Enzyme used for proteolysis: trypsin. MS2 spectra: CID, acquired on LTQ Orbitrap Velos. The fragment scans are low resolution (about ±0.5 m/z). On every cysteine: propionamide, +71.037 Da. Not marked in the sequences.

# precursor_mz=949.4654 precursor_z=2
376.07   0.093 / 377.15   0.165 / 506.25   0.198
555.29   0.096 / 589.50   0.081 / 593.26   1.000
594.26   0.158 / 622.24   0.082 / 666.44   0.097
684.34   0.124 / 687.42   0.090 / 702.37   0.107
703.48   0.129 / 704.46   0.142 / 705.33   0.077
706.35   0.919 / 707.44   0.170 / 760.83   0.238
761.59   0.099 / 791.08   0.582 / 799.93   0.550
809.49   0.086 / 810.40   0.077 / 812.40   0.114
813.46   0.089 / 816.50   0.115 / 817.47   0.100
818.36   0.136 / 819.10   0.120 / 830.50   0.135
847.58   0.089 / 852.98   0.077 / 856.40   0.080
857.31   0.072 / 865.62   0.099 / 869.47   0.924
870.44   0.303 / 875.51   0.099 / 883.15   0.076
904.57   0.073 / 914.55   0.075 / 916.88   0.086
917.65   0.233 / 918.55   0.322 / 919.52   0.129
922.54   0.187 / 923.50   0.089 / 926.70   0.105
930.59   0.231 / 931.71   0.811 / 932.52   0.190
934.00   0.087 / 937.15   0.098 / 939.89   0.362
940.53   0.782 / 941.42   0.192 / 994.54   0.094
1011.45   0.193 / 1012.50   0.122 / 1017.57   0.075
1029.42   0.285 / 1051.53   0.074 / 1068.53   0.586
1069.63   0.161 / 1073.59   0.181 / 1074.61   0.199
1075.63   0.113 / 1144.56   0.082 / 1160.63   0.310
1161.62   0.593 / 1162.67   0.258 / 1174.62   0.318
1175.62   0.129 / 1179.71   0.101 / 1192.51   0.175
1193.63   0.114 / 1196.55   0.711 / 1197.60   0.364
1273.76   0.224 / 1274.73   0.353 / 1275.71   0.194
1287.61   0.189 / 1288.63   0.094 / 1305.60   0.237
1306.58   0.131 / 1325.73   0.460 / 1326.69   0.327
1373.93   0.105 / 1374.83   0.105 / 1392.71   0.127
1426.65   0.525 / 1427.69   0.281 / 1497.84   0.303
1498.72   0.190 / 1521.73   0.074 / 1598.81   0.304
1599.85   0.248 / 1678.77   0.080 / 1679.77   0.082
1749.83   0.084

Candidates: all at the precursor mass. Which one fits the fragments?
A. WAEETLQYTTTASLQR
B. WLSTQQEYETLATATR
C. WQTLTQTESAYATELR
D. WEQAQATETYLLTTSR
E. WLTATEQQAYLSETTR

The answer is WLTATEQQAYLSETTR, option E. The b and y ion matches total 1 for A, 4 for B, 3 for C, 3 for D and 21 for E.

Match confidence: confident, 99%
Peak assignments:
377.15,y(3)
506.25,y(4)
555.29,b(5)-H2O
593.26,y(5)
594.26,y(5) M+1
684.34,b(6)-H2O
702.37,b(6)
706.35,y(6)
707.44,y(6) M+1
799.93,y(14) 2+
812.40,b(7)-H2O
830.50,b(7)
856.40,y(15) 2+
869.47,y(7)
870.44,y(7) M+1
1011.45,b(9)-H2O
1029.42,b(9)
1051.53,y(9)-NH3
1068.53,y(9)
1069.63,y(9) M+1
1174.62,b(10)-H2O
1175.62,b(10)-H2O M+1
1192.51,b(10)
1193.63,b(10) M+1
1196.55,y(10)
1197.60,y(10) M+1
1287.61,b(11)-H2O
1305.60,b(11)
1306.58,b(11) M+1
1325.73,y(11)
1326.69,y(11) M+1
1392.71,b(12)
1426.65,y(12)
1427.69,y(12) M+1
1497.84,y(13)
1498.72,y(13) M+1
1521.73,b(13)
1598.81,y(14)
1599.85,y(14) M+1